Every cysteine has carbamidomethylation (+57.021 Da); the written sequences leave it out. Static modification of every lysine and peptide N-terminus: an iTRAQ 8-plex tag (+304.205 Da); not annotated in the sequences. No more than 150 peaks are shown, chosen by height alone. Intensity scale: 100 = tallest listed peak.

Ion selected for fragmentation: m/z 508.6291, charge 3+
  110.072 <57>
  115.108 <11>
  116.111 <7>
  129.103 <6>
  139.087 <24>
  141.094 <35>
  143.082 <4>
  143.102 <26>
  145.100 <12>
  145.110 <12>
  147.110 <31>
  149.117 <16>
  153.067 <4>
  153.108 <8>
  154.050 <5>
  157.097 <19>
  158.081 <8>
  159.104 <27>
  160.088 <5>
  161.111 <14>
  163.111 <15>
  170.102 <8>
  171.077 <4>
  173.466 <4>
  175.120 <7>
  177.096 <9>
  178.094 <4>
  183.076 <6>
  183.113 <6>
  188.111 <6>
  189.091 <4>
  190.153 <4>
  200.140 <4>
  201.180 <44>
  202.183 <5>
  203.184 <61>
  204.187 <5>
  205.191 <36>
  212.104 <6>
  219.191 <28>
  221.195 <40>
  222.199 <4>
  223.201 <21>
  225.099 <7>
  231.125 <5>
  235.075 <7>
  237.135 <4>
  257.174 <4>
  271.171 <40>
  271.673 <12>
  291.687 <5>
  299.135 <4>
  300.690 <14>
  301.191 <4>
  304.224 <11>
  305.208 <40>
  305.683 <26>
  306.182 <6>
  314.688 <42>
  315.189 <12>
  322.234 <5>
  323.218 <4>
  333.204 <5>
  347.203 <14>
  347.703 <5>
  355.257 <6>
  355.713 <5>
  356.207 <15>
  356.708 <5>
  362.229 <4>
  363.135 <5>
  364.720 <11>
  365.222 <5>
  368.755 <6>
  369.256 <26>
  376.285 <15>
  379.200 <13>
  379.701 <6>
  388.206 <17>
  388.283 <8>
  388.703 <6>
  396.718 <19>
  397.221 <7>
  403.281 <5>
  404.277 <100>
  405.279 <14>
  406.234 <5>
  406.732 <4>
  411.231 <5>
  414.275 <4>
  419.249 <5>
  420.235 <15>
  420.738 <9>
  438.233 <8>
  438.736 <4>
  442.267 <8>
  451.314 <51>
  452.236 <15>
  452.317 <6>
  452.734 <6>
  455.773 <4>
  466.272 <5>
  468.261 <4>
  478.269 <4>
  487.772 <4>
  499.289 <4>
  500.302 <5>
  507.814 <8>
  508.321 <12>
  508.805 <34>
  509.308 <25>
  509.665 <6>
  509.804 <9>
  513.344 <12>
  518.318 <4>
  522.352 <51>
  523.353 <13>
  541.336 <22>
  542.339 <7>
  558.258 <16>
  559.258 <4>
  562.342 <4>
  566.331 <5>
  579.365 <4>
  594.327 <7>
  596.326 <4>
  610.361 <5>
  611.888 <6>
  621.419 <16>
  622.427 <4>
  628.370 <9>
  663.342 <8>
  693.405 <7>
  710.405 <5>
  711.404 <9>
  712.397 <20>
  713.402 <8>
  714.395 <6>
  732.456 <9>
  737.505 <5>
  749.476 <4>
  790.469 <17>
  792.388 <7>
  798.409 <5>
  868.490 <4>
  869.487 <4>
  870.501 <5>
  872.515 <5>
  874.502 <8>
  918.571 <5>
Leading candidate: VHSM[Oxidation]QVAK - very strong
Modified residues: oxidation on M4
Calculated mass: 1522.8751 Da
Precursor error: -6.3 ppm
Intensity explained: 36%
Bond coverage: 7 of 7
Specificity: one end was not made by the enzyme
Order not fixed by the main ion series: none
Fragment annotation:
* 110.072 = imm(H)
* 115.108 = tag reporter
* 116.111 = tag reporter
* 271.171 = b2++
* 271.673 = b2++ M+1
* 305.208 = whole tag
* 305.683 = b3-H2O++
* 306.182 = b3-H2O++ M+1
* 314.688 = b3++
* 315.189 = b3++ M+1
* 376.285 = a1
* 379.200 = b4-H2O++
* 379.701 = b4-H2O++ M+1
* 388.206 = b4++
* 388.703 = b4++ M+1
* 404.277 = b1
* 405.279 = b1 M+1
* 451.314 = y1
* 452.236 = b5++
* 452.317 = y1 M+1
* 452.734 = b5++ M+1
* 513.344 = a2
* 522.352 = y2
* 523.353 = y2 M+1
* 541.336 = b2
* 542.339 = b2 M+1
* 610.361 = b3-H2O
* 621.419 = y3
* 622.427 = y3 M+1
* 628.370 = b3
* 711.404 = b4-CH4SO
* 732.456 = y4-NH3
* 749.476 = y4

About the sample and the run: The analysed material came from Sus scrofa domesticus. Sample conditions: run type: fraction series; strain: Duroc x Landrace x Large White crossbred; material: longissimus dorsi skeletal muscle; multiplexed diets: control (1.31% lysine), lysine deficiency (0.83% lysine), lysine rescue, pooled reference; fraction: 12. Protease: trypsin. The mass spectrometer used was Orbitrap Fusion, with HCD as the fragmentation method.